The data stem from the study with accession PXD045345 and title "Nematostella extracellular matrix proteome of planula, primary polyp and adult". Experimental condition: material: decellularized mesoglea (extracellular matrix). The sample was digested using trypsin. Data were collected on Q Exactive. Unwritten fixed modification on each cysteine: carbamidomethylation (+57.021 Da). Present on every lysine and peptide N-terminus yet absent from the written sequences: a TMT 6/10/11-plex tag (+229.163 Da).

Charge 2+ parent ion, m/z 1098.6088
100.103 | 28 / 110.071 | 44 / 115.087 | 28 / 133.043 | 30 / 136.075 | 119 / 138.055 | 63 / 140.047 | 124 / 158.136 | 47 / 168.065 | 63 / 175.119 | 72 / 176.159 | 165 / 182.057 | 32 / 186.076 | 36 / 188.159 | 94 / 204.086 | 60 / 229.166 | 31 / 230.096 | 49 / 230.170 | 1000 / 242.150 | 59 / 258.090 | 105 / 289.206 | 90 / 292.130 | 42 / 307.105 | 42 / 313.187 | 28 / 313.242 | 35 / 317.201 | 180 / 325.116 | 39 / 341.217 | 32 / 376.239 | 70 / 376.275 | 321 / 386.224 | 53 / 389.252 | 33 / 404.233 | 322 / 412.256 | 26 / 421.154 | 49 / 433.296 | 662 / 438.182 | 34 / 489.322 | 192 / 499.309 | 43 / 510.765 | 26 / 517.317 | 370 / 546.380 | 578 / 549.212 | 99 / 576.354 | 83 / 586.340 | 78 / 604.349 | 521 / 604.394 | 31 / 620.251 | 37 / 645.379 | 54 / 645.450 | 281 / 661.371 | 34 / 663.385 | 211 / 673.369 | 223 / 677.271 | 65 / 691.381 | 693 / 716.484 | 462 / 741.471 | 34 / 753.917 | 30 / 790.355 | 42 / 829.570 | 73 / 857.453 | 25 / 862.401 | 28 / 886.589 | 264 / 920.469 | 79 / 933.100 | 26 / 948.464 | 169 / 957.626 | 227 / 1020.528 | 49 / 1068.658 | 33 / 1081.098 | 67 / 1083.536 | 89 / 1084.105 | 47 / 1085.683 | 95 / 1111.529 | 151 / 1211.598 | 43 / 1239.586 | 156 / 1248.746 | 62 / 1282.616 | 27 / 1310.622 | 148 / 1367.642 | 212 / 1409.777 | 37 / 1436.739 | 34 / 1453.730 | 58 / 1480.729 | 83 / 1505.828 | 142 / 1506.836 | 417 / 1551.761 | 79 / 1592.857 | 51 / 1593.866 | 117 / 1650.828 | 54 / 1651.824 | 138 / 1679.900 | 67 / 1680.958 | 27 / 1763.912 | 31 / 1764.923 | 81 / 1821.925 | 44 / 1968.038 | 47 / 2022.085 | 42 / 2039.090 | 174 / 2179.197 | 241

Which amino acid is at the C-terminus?
The residue is lysine (K).

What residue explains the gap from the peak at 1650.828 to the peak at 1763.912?
They sit 113.084 apart, and that matches leucine or isoleucine (L/I) (residue mass 113.084).

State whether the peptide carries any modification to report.
No, there is none to report.

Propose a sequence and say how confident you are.
1. SSLSSPCYQAGIAVLGK (confident)

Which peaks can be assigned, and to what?
Imm-C(cam)	133.043
Imm-Y	136.075
internal PC-28	230.096
tag ion	230.170
internal AGI	242.150
internal PC	258.090
a(1)	289.206
internal YQ	292.130
internal AGIA	313.187
b(1)	317.201
internal GIAV	341.217
a(2)	376.239
y(1)	376.275
b(2)-18	386.224
b(2)	404.233
internal PCY	421.154
y(2)	433.296
a(3)	489.322
b(3)-18	499.309
b(3)	517.317
y(3)	546.380
internal PCYQ	549.212
a(4)	576.354
b(4)-18	586.340
b(4)	604.349
internal PCYQA	620.251
y(4)	645.450
a(5)	663.385
b(5)-18	673.369
internal PCYQAG	677.271
b(5)	691.381
y(5)	716.484
y(6)	829.570
y(7)	886.589
a(7)	920.469
b(7)	948.464
y(8)	957.626
y(9)-17	1068.658
a(8)	1083.536
y(9)	1085.683
b(8)	1111.529
a(9)	1211.598
b(9)	1239.586
y(10)	1248.746
b(10)	1310.622
b(11)	1367.642
b(12)	1480.729
y(12)	1505.828
b(13)	1551.761
y(13)	1592.857
b(14)	1650.828
y(14)	1679.900
b(15)	1763.912

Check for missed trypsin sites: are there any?
Count: 0.

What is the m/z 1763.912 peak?
At m/z 1763.912: b(15), corresponding to the first 15 residues (SSLSSPCYQAGIAVL), charge 1+.